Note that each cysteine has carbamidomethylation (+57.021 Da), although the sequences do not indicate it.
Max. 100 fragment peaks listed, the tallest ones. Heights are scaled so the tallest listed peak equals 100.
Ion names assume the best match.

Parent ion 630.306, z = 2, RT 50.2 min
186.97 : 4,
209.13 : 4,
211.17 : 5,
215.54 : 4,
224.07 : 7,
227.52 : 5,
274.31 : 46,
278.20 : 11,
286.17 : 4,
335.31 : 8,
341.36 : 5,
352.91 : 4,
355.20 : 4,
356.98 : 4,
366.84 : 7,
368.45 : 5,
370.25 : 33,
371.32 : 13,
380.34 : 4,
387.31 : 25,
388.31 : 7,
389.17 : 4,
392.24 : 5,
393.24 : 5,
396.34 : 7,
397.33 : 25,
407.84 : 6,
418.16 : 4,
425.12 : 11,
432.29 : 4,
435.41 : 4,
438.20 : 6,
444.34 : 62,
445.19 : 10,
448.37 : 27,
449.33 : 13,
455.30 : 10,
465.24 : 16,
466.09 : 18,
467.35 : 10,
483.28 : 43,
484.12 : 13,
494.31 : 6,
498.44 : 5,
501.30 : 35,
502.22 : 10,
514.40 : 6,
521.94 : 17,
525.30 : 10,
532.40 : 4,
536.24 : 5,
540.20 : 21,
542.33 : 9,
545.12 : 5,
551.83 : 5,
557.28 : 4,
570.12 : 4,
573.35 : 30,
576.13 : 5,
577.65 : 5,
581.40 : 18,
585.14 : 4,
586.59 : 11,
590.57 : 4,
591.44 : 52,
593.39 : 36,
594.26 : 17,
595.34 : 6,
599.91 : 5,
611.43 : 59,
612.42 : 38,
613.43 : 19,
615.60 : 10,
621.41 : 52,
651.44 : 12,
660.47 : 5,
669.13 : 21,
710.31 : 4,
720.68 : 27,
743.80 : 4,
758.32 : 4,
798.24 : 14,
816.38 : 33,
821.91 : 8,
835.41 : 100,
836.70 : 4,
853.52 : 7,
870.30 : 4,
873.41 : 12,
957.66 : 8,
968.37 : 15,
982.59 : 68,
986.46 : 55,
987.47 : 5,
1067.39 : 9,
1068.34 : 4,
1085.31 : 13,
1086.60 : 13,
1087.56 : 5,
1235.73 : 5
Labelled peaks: 835.41 is y7 | 982.59 is y8 | 444.34 is y4 | 986.46 is b9 | 621.41 is prec-H2O^2+ | 591.44 is y5 | 274.31 is y2 | 370.25 is y3-NH3 | 816.38 is b7 | 573.35 is y9^2+ or y5-H2O | 397.33 is a4 | 387.31 is y3 | 540.20 is b5 | 968.37 is b9-H2O | 873.41 is b8 | 278.20 is b3 | 425.12 is b4 | 445.19 is y4 isotope | 388.31 is y3 isotope | 987.47 is b9 isotope
Proposed sequence: GGYFDEFGIVR
Chance of being right: 99%
Observed mass: 1258.597 Da

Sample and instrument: Biological source: Verticillium longisporum. Sample conditions: strain: Vl43; material: culture supernatant (exoproteome); medium: simulated xylem medium; time: 4 days in test medium after 4 days pre-culture. Peptides were generated by digestion with trypsin. Measured on LTQ Orbitrap Velos (CID). Expect fragment mass errors of up to 0.5 m/z.